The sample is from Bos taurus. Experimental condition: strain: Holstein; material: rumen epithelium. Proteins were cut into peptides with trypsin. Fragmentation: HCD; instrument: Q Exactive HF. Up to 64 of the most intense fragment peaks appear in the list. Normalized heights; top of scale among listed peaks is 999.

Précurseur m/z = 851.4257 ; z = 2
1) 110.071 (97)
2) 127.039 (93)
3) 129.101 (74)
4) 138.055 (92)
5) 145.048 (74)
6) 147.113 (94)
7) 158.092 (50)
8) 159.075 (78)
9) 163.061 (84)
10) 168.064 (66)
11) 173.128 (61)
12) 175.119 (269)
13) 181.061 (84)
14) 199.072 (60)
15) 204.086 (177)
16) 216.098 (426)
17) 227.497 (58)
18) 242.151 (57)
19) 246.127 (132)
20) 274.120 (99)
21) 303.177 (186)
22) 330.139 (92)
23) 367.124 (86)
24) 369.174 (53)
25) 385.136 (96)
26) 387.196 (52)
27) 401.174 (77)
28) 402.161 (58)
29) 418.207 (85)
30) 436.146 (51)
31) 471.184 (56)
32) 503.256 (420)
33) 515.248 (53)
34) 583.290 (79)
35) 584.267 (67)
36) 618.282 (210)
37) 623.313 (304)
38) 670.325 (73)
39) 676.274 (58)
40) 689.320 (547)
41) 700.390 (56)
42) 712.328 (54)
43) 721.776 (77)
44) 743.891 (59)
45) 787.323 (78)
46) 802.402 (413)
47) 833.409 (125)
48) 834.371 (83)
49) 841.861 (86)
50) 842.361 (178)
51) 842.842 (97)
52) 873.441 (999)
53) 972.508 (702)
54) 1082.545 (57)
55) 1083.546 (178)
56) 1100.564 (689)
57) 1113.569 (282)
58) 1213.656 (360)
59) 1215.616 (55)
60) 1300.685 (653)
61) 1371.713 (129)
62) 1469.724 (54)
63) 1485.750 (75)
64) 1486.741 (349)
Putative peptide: SQN[+0.9840]ASLQVAIADAEQR
Match probability: 0.90
Mods: deamidation on N3; Calculated mass: 1700.8329 Da; Error: +2.3 ppm; Share of listed intensity explained: 66%; Bond coverage: 13 of 15; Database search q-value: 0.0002; Taxon: Bos taurus
Marked peaks: 158.092 -> y1-NH3; 159.075 -> int(AS); 175.119 -> y1; 199.072 -> b2-NH3; 216.098 -> b2; 242.151 -> int(LQ); 303.177 -> y2; 385.136 -> b4-NH3; 402.161 -> b4; 471.184 -> b5-H2O; 503.256 -> y4; 584.267 -> b6-H2O; 618.282 -> y5; 689.320 -> y6; 712.328 -> b7-H2O; 802.402 -> y7; 873.441 -> y8; 972.508 -> y9; 1083.546 -> y10-NH3; 1100.564 -> y10; 1213.656 -> y11; 1300.685 -> y12; 1371.713 -> y13; 1469.724 -> y14-NH3; 1486.741 -> y14